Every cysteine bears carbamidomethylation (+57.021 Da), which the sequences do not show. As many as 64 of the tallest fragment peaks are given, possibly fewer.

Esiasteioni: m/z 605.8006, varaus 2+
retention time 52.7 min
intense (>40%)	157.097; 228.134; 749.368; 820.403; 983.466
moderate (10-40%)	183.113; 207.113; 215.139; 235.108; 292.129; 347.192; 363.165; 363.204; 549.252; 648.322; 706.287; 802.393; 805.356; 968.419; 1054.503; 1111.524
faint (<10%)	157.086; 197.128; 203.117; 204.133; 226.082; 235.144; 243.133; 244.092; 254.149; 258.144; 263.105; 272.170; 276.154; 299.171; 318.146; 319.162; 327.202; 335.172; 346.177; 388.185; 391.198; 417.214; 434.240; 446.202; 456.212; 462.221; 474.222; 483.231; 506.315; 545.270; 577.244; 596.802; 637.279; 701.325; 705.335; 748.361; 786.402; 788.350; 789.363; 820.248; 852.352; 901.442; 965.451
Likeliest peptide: VGAYATVSDAEK
Probability: 0.99
Modifications: none; Calculated monoisotopic mass: 1209.5877 Da; Intensity explained: 69%; Bonds covered: 10 of 11; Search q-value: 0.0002; Protein: Uncharacterized protein aq_1259 (aq_1259, O67300); Species: Aquifex aeolicus
Explained peaks:
b2 157.097
internal AY-CO 207.113
b3 228.134
internal AY 235.108
y2-H2O 258.144
y2 276.154
internal GAY 292.129
y3 347.192
internal GAYA 363.165
a4 363.204
b4 391.198
y4 462.221
y9-H2O 2+ 483.231
b6-H2O 545.270
y5 549.252
y6 648.322
y7 749.368
y8-H2O 802.393
y8 820.403
y9-H2O 965.451
y9 983.466
y10 1054.503
y11 1111.524

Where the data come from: The sample derives from Aquifex aeolicus. Sample details: strain: VF5; material: cells; medium: SME mineral medium with thiosulfate under H2/CO2; time: late exponential phase; extract: total protein extract (5% SDS), S-Trap digestion. Cleaved with trypsin. Which instrument and fragmentation? Q Exactive and HCD.